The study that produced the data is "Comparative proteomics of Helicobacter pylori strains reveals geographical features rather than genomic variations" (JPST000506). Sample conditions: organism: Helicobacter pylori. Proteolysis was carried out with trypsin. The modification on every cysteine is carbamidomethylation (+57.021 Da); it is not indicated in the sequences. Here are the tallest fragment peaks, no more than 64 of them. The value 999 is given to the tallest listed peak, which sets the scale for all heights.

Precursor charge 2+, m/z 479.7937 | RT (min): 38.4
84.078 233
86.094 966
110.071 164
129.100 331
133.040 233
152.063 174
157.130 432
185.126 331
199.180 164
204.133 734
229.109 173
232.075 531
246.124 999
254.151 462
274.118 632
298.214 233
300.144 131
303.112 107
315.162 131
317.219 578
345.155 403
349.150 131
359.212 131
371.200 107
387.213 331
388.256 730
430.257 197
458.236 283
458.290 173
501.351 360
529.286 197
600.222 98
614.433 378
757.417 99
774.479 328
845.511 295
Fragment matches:
- y2, 204.133
- y3, 317.219
- y4, 388.256
- y5, 501.351
- y6, 614.433
- y7, 774.479
- y8, 845.511
- b2, 185.126
- b3, 345.155
- b4, 458.236
- y1-H2O, 129.100
- y7-NH3, 757.417
- a2, 157.130
- int. AC, 232.075
- int. CL-CO, 246.124
- int. CL, 274.118
- int. LIA, 298.214
- int. CLI, 387.213
- imm(K-NH3), 84.078
- imm(L/I), 86.094
- imm(C(cam)), 133.040
Proposed peptide: IACLIALGK, 99%
Modified residues: only the fixed ones
Calculated mass: 957.5681 Da
Intensity explained: 79%
Bonds covered: 7 of 8
Protein: Oxygen-insensitive NADPH nitroreductase (rdxA, O25608)
Order taken from the database: G8-K9